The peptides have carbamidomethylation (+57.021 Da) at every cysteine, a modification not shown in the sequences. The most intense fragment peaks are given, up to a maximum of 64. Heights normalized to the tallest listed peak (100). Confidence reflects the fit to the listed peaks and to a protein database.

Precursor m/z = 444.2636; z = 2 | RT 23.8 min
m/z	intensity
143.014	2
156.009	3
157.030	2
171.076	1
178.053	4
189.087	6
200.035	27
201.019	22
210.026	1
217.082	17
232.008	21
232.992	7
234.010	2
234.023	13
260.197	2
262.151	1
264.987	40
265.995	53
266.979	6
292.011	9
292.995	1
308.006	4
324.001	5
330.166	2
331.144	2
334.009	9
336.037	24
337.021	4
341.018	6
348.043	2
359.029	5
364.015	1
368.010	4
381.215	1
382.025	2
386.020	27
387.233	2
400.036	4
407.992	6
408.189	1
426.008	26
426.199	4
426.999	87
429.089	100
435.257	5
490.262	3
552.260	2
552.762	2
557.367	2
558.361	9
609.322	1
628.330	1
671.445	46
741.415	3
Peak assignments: y2 (260.197); y5 (558.361); y6 (671.445); b2 (217.082); b3 (330.166); b6 (628.330); b7 (741.415); b4-H2O (426.199); a2 (189.087); p-H2O^2 (435.257)
Call: SEINAIIK
Estimated confidence: probable
Formula: C39H70N10O13
Calculated monoisotopic mass: 886.5124 Da
Share of listed intensity explained: 15%
Bond coverage: 4 of 7
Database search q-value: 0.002

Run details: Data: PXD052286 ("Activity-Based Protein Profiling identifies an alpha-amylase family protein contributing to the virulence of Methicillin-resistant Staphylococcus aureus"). The material is from Staphylococcus aureus. The sample: strain: USA300 JE2; material: cells; medium: tryptic soy agar with 100 mM MgCl2; time: 24 h growth; extract: streptavidin enrichment of probe-labelled proteins. The sample was digested using trypsin. The measurements used LTQ Orbitrap as the mass spectrometer and CID for fragmentation.